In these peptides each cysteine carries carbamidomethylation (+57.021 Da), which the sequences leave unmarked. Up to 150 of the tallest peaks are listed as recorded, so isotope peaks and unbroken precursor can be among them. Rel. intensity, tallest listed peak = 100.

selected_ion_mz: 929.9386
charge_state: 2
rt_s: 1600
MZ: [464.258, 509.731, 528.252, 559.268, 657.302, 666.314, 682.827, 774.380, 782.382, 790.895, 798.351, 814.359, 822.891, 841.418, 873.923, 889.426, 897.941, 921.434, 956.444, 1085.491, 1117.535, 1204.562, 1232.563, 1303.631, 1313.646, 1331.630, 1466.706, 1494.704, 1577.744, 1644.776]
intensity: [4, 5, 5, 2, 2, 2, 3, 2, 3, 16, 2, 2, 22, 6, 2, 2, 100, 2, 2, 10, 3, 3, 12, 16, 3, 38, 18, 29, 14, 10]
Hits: {"(ac)-ATPGASSARDEFVYM(ox)AK": 0.90}
Theoretical neutral mass: 1857.8567 Da | Error: +3.2 ppm | Bonds covered: 7 of 16 | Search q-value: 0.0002 | Neutral mass: 1857.863 Da | Residues whose order the peaks leave open: A1-T2, P3-R9, M15-K17
Annotated peaks:
| m/z | ion |
|---|---|
| 509.731 | y8^2 |
| 528.252 | y4 |
| 666.314 | b13^2 |
| 774.380 | y6 |
| 790.895 | y15-CH4SO^2 |
| 822.891 | y15^2 |
| 841.418 | b9 |
| 897.941 | precursor-CH4SO^2 |
| 921.434 | precursor-NH3^2 |
| 956.444 | b10 |
| 1085.491 | b11 |
| 1204.562 | a12 |
| 1232.563 | b12 |
| 1303.631 | a13 |
| 1331.630 | b13 |
| 1466.706 | a14 |
| 1494.704 | b14 |
| 1644.776 | y15 |

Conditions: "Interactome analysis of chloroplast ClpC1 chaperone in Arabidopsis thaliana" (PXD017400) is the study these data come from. Derived from Arabidopsis thaliana. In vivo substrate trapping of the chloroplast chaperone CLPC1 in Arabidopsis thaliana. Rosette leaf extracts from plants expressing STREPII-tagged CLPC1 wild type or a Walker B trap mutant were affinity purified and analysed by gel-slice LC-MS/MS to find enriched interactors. Sample conditions: material: rosette leaf, StrepTactin affinity eluate. Enzyme: trypsin. Measured on Q Exactive.